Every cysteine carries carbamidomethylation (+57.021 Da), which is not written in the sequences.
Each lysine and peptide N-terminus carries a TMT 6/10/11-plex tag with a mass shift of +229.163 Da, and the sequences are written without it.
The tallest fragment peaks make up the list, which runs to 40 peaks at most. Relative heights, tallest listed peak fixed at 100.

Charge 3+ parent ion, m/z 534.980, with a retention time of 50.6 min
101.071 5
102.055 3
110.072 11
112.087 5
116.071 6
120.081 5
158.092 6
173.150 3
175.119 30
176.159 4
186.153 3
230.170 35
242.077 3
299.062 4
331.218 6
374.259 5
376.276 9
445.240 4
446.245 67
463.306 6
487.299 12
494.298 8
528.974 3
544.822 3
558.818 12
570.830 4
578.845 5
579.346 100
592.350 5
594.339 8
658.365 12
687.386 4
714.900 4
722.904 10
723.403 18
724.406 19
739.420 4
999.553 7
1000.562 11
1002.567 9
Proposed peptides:
1) TDPSKEAQIR - 99%
Calculated mass: 1601.9143 Da | Bonds covered: 7 of 9 | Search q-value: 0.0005 | Taxon: Canis lupus | Measured neutral mass: 1601.918 Da
Explained peaks: [(101.07, "imm Q"), (102.06, "imm E"), (112.09, "imm R-NH3"), (158.09, "y1-NH3"), (175.12, "y1"), (230.17, "intact tag"), (331.22, "b1"), (446.25, "b2"), (487.30, "y4"), (494.30, "b5^2+"), (528.97, "p-H2O^3+"), (558.82, "b6^2+"), (570.83, "y8-NH3^2+"), (579.35, "y8^2+"), (594.34, "b7^2+"), (658.37, "b8^2+")]

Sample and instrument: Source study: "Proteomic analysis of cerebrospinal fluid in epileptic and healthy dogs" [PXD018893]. Biological source: Canis lupus familiaris. Conditions of this sample: material: cerebrospinal fluid. The enzyme used for digestion was trypsin. Mass spectrometer used: Q Exactive Plus.